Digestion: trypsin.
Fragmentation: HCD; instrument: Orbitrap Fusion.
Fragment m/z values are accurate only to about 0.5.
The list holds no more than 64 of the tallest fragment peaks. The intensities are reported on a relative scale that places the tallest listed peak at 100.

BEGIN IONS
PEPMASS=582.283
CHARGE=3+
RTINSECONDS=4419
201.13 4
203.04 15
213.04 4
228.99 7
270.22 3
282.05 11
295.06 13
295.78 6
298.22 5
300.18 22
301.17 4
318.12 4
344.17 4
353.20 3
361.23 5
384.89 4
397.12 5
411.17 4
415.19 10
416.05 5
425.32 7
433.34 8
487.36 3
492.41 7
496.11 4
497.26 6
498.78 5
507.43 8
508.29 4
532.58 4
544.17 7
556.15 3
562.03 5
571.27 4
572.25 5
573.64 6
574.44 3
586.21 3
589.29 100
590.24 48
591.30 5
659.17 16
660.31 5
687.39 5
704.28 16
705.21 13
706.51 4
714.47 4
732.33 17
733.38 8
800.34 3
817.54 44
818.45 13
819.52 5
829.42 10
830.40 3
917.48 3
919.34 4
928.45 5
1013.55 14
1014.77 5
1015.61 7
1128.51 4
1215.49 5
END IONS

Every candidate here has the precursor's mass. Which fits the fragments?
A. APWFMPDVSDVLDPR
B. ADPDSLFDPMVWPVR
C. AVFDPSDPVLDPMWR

C, sequence AVFDPSDPVLDPMWR.

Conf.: 99%
Peaks accounted for: y(4) (589.29) | y(4) iso1 (590.24) | y(6) (817.54) | b(3)-H2O (300.18) | b(7) (732.33) | y(5) (704.28) | y(8) (1013.55) | y(6) iso1 (818.45) | y(4)++ (295.06) | b(8) (829.42) | b(8)++ or b(4)-H2O (415.19) | y(8)++ (507.43) | b(4) (433.34) | b(7) iso1 (733.38) | y(3) (492.41) | b(9) (928.45) | y(10) (1215.49) | y(2) (361.23) | y(4)-H2O (571.27) | b(3) (318.12) | y(9) (1128.51) | b(8) iso1 (830.40)